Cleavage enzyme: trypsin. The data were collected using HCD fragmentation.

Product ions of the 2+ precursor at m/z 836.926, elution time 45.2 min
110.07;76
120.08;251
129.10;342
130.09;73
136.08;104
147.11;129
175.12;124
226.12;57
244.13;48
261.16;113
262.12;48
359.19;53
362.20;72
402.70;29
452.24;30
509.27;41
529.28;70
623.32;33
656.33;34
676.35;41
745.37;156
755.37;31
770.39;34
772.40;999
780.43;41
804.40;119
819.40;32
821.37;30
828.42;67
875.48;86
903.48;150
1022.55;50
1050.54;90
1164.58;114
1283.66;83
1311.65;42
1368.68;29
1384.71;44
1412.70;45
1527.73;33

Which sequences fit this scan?
RGSVEFQVFNFTNK (prob. 99%)

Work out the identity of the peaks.
m/z 120.08: Imm-F
m/z 129.10: y1-H2O
m/z 130.09: y1-NH3
m/z 147.11: y1
m/z 244.13: y2-NH3
m/z 261.16: y2
m/z 262.12: internal FN
m/z 362.20: y3
m/z 402.70: b7²⁺
m/z 452.24: b8²⁺
m/z 509.27: y4
m/z 529.28: b5
m/z 623.32: y5
m/z 656.33: b11²⁺
m/z 676.35: b6
m/z 770.39: y6
m/z 804.40: b7
m/z 828.42: precursor-NH3²⁺
m/z 875.48: a8
m/z 903.48: b8
m/z 1022.55: a9
m/z 1050.54: b9
m/z 1164.58: b10
m/z 1283.66: a11
m/z 1311.65: b11
m/z 1384.71: a12
m/z 1412.70: b12

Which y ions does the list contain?
y1, y2, y3, y4, y5 and y6.

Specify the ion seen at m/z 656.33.
What appears at m/z 656.33 is b11²⁺, namely the first 11 residues (RGSVEFQVFNF), charge 2+.

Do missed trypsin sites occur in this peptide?
1, C-terminal to R1.

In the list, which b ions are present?
b5, b6, b7, b8, b9, b10, b11 and b12.